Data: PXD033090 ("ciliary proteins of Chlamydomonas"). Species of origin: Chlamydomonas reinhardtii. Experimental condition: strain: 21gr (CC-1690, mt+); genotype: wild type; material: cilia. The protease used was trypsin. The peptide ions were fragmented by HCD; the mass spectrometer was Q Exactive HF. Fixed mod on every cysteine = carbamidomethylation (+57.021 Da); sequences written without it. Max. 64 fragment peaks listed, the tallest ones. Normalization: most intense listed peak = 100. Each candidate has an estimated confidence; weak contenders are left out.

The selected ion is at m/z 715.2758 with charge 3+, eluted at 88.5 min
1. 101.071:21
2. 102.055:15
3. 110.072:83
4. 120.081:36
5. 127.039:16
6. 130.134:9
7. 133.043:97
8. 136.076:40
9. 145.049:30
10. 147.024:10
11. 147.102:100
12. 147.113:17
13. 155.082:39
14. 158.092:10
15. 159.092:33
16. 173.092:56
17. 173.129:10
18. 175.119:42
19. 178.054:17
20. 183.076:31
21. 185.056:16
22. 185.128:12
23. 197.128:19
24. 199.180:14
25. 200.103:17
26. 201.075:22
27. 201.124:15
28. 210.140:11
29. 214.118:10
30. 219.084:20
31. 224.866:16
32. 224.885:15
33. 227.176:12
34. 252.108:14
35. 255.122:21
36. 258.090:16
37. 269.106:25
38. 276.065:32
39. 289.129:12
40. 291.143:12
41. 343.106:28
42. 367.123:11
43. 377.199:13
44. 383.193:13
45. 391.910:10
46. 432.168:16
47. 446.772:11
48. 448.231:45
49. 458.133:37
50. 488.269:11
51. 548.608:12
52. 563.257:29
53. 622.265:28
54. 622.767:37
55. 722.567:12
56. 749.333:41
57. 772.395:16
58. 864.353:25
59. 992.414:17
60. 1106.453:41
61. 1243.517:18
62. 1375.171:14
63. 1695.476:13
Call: EACDMYMHNQDWDAAMR (99%)
PTMs: only the fixed ones | Formula: C87H126N26O30S4 | Share of listed intensity explained: 57% | Cleavages seen: 9 of 16 | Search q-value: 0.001 | Protein match: Intraflagellar transport protein 172 (IFT172, Q5DM57) | Position in protein: 1179-1195 | Organism: Chlamydomonas reinhardtii | Stretches of unproven order: E1-M7, A15-M16
Assignments: imm(Q) = 101.071, a1 = 102.055, imm(H) = 110.072, imm(C(cam)) = 133.043, imm(Y) = 136.076, y1-NH3 = 158.092, imm(W) = 159.092, a2 = 173.092, y1 = 175.119, b2-H2O = 183.076, int. HN = 252.108, int. MH = 269.106, int. CD = 276.065, y2-NH3 = 289.129, b3-H2O = 343.106, y3 = 377.199, int. YMH = 432.168, y4 = 448.231, b4-H2O = 458.133, y5 = 563.257, y10^2 = 622.265, y10^2 13C = 622.767, y6 = 749.333, y7 = 864.353, y8 = 992.414, y9 = 1106.453, y10 = 1243.517